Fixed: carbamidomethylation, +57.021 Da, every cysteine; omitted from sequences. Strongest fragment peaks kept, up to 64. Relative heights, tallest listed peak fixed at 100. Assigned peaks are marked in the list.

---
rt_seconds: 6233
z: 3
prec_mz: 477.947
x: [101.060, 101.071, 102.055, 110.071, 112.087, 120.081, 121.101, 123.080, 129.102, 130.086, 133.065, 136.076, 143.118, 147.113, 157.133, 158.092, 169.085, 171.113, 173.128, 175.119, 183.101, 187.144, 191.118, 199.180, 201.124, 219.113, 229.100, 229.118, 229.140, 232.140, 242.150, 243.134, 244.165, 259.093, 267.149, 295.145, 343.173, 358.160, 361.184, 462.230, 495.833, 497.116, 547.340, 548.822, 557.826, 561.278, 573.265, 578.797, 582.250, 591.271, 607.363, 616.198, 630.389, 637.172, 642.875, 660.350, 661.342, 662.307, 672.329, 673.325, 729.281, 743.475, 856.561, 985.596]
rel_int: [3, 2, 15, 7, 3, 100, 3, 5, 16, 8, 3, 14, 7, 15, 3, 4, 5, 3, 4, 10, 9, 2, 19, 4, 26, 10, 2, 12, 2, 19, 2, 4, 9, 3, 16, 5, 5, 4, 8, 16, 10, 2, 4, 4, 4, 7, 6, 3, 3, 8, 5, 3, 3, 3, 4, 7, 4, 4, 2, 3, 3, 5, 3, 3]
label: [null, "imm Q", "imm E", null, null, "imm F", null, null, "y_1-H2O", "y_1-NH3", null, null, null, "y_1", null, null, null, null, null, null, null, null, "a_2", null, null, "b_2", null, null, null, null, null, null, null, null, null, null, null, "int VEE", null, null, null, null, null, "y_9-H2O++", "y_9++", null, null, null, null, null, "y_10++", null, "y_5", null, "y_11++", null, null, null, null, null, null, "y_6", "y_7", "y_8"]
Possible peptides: {"FAVEEIIQKQVK": "high, 99%"}
Modifications: none
Formula: C66H110N16O19
Theoretical neutral mass: 1430.8133 Da
Matched intensity: 43%
Backbone bonds with an ion: 8 of 11
Species: Homo sapiens
Residues the ladder does not order: Q8-V11

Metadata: Organism(s): Homo sapiens. Conditions of this sample: strain: primary erythroid progenitor (CFU-E) cells; material: whole cell lysate; clinical group: healthy donor; treatment: unstimulated, growth factor deprived; method: label-free LC-MS/MS, Q Exactive. Enzyme: trypsin. Dissociation method: HCD.